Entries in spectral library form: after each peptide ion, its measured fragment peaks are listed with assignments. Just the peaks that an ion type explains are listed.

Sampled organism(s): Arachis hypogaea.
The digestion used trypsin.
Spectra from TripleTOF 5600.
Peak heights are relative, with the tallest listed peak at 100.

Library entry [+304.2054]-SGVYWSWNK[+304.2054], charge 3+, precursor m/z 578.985
<pre>
Peak: 136.076 / 32 immonium Y
Peak: 159.092 / 100 immonium W
Peak: 305.210 / 14 whole tag
Peak: 392.238 / 8 b1
Peak: 431.258 / 8 b2-18
Peak: 449.266 / 34 b2
Peak: 451.320 / 25 y1
Peak: 520.343 / 28 a3
Peak: 548.333 / 51 b3
Peak: 565.363 / 23 y2
Peak: 683.405 / 6 a4
Peak: 711.396 / 32 b4
Peak: 751.448 / 9 y3
Peak: 838.458 / 7 y4
Peak: 966.508 / 5 b6-18
Peak: 984.493 / 5 b6
</pre>
Chance of being right: 99%

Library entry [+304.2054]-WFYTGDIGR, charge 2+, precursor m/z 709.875
<pre>
Peak: 136.076 / 16 immonium Y
Peak: 175.120 / 15 y1
Peak: 305.214 / 13 whole tag
Peak: 345.224 / 28 y3
Peak: 463.297 / 8 a1
Peak: 491.283 / 11 b1
Peak: 618.312 / 9 y6
Peak: 781.399 / 10 y7
Peak: 928.447 / 11 y8
Peak: 1418.735 / 100 precursor
</pre>
Chance of being right: 98%